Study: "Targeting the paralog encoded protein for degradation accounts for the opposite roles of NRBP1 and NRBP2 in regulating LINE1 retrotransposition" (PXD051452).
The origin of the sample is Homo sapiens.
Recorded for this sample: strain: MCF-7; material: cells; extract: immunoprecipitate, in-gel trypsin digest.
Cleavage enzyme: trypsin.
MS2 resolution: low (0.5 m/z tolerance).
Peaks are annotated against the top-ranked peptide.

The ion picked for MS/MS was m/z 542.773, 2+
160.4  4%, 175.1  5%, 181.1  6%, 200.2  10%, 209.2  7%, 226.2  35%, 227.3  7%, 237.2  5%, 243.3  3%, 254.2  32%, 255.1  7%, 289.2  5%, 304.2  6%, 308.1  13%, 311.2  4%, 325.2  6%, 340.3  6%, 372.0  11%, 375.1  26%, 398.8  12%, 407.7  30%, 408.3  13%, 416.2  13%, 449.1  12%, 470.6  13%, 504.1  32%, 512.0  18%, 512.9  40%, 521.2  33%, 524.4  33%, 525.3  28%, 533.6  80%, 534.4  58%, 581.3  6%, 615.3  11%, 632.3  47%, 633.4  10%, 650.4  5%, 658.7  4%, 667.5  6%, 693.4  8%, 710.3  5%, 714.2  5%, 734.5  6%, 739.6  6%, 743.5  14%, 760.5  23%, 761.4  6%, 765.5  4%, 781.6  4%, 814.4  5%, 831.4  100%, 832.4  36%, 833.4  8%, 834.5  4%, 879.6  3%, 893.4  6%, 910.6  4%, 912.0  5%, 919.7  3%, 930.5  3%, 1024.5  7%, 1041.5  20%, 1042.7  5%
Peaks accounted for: 831.4 is y7; 533.6 is prec-H2O++; 632.3 is y5; 832.4 is y7 M+1; 226.2 is a2; 254.2 is b2; 504.1 is y4; 375.1 is y3; 760.5 is y6; 416.2 is y7++; 308.1 is b3-NH3; 615.3 is y5-NH3; 633.4 is y5 M+1; 304.2 is y2; 893.4 is b8-NH3; 325.2 is b3; 581.3 is b5; 761.4 is y6 M+1; 814.4 is y7-NH3; 175.1 is y1; 237.2 is b2-NH3; 710.3 is b6; 930.5 is y8
Rank 1: [+26.0157]-QVAQQEAER
Estimated confidence: more likely than not, 75%
Not ruled out: n/a
Neutral mass: 1083.531 Da